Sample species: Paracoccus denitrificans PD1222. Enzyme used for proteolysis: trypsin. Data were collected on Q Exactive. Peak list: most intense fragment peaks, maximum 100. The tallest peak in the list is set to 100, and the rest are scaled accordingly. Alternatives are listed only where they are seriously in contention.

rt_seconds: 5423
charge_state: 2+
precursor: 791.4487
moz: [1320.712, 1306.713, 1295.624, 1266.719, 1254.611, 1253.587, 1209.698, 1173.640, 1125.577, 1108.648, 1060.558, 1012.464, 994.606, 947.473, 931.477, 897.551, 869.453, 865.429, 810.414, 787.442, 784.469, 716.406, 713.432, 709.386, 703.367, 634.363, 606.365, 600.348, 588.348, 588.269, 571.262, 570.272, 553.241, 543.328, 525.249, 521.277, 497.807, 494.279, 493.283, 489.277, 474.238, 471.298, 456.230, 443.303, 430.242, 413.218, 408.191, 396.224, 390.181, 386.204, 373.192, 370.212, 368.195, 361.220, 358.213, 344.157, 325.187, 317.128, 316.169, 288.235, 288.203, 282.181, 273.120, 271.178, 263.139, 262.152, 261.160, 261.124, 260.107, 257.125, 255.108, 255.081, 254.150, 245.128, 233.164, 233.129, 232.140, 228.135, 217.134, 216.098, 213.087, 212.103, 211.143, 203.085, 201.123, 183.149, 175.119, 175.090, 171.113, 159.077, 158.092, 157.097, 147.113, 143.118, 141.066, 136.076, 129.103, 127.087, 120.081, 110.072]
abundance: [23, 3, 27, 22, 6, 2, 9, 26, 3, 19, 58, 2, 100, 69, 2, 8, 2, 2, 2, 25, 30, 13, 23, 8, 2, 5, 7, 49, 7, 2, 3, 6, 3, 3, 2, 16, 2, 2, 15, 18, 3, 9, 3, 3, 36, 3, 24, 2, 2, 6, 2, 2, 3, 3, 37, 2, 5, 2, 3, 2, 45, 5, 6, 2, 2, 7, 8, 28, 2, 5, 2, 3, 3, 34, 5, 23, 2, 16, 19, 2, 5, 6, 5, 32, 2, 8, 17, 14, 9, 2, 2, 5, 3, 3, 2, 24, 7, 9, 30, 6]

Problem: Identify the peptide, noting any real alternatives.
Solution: AMIGTNPIAIGLPTGR (90%)

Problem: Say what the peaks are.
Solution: 175.12: y1+, 232.14: y2+, 430.24: y4+, 543.33: y5+, 600.35: y6+, 713.43: y7+, 784.47: y8+, 897.55: y9+, 994.61: y10+, 497.81: y10++, 1108.65: y11+, 1209.70: y12+, 1266.72: y13+, 203.09: b2+, 316.17: b3+, 373.19: b4+, 474.24: b5+, 869.45: b9+, 158.09: y1-NH3+, 413.22: y4-NH3+, 456.23: b5-H2O+, 570.27: b6-H2O+, 175.09: a2+, 255.11: internal GTN-H2O, 273.12: internal GTN, 282.18: internal PIA, 325.19: internal NPI, 386.20: internal IGTN, 396.22: internal NPIA

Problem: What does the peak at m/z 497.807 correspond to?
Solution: The ion observed at m/z 497.807 is y10++. It represents the last 10 residues (PIAIGLPTGR), charge 2+.

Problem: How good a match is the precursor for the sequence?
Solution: Compared with the calculated m/z (791.4427), the error amounts to +7.6 ppm.